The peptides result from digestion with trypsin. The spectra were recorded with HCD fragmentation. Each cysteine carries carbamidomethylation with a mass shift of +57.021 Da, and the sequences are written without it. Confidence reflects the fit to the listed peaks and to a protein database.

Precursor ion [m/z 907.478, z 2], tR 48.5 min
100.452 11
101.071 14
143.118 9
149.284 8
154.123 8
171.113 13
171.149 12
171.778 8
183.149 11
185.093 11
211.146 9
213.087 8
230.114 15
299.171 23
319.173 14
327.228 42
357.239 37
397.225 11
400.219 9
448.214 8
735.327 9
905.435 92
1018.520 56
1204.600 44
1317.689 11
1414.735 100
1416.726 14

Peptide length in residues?
A total of 17 residues.

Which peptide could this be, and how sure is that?
GLQTPLWIGLASEEGSR
Certainty: 0.99

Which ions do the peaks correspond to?
y3+ +GSR 319.173; y4+ +E 448.214; y7+ +ASE 735.327; y9+ +GL 905.435; y10+ +I 1018.520; y11+ +W 1204.600; y12+ +L 1317.689; y13+ +P 1414.735; b2+ +GL 171.113; b3+ +Q 299.171; b4+ +T 400.219; a2+ 143.118; internal PL-CO 183.149; internal PL 211.146; internal QT 230.114; internal PLW 397.225; imm(Q) 101.071

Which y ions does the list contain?
y3, y4, y7, y9, y10, y11, y12 and y13.